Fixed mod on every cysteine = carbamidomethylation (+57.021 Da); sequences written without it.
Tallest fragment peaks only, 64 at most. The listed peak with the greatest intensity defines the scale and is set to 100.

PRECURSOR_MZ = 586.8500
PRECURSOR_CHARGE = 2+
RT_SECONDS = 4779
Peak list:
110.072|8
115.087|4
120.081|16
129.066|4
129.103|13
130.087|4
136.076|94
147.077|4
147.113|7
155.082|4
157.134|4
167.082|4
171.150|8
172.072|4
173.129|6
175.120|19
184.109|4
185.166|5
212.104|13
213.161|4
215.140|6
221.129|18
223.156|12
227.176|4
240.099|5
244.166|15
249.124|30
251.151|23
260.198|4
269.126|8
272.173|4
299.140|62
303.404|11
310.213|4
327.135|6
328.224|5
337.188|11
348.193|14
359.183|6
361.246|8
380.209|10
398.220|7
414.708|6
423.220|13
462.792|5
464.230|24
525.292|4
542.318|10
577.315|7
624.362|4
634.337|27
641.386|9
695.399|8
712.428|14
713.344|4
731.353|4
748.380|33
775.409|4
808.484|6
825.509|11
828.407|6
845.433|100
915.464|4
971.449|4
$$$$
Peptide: TFVIAVGGRPR
Conf.: high, 99%
Molecular formula: C53H89N17O13
Calculated monoisotopic mass: 1171.6826 Da
Precursor error: +2.4 ppm
Explained intensity: 21%
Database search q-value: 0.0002
Source protein: Thioredoxin reductase 1, mitochondrial (Trxr1, P91938)
Location: 258-268
Neutral mass: 1171.685 Da
Peak labels:
120.081,F immonium
175.120,y1
221.129,a2
249.124,b2
272.173,y2
348.193,b3
462.792,y9^2
525.292,y5-NH3
542.318,y5
624.362,y6-NH3
641.386,y6
695.399,y7-NH3
712.428,y7
808.484,y8-NH3
825.509,y8

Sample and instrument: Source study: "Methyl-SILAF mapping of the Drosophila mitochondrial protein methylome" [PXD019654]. Sample species: Drosophila melanogaster. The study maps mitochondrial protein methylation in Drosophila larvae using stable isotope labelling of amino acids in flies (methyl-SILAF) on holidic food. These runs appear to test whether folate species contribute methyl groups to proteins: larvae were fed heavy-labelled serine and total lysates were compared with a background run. Cleaved with trypsin. Fragmentation was carried out by HCD.